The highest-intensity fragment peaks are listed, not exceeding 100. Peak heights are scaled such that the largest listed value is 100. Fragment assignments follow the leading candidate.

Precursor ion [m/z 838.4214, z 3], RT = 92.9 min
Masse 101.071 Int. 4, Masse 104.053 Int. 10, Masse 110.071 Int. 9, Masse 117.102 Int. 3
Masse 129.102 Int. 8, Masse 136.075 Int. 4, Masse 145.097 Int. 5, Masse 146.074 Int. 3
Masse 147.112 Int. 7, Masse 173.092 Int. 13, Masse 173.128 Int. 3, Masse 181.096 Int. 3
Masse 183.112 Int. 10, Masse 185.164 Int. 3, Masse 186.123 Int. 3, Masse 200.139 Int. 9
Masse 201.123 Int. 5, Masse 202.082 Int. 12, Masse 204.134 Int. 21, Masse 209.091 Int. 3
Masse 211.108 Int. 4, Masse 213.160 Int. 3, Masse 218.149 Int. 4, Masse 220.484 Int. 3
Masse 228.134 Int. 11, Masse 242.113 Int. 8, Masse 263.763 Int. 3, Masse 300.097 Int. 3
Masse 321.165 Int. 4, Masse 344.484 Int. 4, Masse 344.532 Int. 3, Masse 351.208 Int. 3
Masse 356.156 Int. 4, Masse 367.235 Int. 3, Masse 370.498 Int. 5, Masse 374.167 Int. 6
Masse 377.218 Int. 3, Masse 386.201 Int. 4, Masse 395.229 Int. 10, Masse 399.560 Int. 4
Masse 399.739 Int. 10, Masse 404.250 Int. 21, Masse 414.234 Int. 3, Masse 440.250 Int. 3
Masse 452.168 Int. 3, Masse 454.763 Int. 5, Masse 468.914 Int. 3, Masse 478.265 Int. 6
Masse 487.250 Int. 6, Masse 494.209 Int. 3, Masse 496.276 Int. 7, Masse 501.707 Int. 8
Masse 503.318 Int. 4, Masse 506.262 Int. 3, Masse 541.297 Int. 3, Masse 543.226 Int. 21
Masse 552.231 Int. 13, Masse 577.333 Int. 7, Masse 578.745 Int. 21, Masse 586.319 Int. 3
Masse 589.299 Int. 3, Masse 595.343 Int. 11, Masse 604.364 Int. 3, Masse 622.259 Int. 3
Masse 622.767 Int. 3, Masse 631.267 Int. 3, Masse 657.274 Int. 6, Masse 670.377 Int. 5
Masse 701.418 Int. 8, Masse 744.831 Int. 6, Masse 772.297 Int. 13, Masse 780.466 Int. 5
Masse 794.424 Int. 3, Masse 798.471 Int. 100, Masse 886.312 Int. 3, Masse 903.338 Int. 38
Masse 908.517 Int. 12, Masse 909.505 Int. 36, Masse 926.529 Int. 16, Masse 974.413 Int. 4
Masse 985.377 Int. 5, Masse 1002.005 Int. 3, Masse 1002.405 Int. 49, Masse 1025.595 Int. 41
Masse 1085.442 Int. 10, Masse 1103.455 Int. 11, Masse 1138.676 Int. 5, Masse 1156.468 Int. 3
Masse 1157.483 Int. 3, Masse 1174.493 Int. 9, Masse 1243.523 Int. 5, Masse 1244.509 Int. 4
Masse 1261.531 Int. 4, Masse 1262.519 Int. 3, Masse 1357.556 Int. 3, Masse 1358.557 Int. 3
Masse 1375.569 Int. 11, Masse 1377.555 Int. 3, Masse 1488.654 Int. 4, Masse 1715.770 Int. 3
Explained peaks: {"y8": 798.471, "b8": 1002.405, "y10": 1025.595, "b7": 903.338, "y9-NH3": 909.505, "y4": 404.250, "y2": 204.134, "b9-H2O++": 543.226, "b10-H2O++": 578.745, "y9": 926.529, "b6": 772.297, "internal-TA": 173.092, "b9++": 552.231, "internal-SN": 202.082, "y9-H2O": 908.517, "internal-PPTVTV": 595.343, "b12": 1375.569, "internal-NI": 228.134, "b9": 1103.455, "internal-VT-H2O": 183.112, "b9-H2O": 1085.442, "internal-PPTV": 395.229, "y8++": 399.739, "imm M": 104.053, "internal-NI-CO": 200.139, "imm H": 110.071, "b10": 1174.493, "y1-H2O": 129.102, "y7": 701.418, "b8++": 501.707, "y1": 147.112, "internal-PPTVT": 496.276, "b13++": 744.831, "internal-TASN": 374.167, "b5": 657.274, "internal-VT": 201.123, "internal-TA-CO": 145.097, "y11": 1138.676, "y9-H2O++": 454.763, "b8-NH3": 985.377, "y13++": 670.377, "b11-H2O": 1243.523, "y8-H2O": 780.466, "internal-ASNI": 386.201, "imm Q": 101.071, "imm Y": 136.075, "b11": 1261.531, "y5": 503.318, "b13": 1488.654, "a8": 974.413, "b11-NH3": 1244.509, "internal-VT-CO": 173.128, "b4": 494.209, "b7-NH3": 886.312, "y2-H2O": 186.123, "internal-IV-CO": 185.164, "b15": 1715.770, "b7++": 452.168, "y6": 604.364, "internal-SNIV": 414.234, "b11++": 631.267, "b12-H2O isotope": 1358.557, "y7++": 351.208, "b11-H2O++": 622.259, "b12-H2O": 1357.556, "b10-H2O": 1156.468, "internal-IV": 213.160, "y19-NH3++": 1002.005}
Peptide matches:
- HQNNYDMVTASNIVQPPTVTVGK [high]
Modified residues: none
Precursor error: +1.7 ppm
Share of listed intensity explained: 86%
Bonds covered: 18 of 22
Protein: 1-acyl-sn-glycerol-3-phosphate acyltransferase (plsC, P26647)
Neutral mass: 2512.242 Da
Stretches of unproven order: H1-N4, T20-V21

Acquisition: Sample conditions: material: cell-free expression reaction (PURE system); time: 16 h at 37 °C; extract: tryptic digest. Protease used: trypsin. For these measurements the instrument was Q Exactive.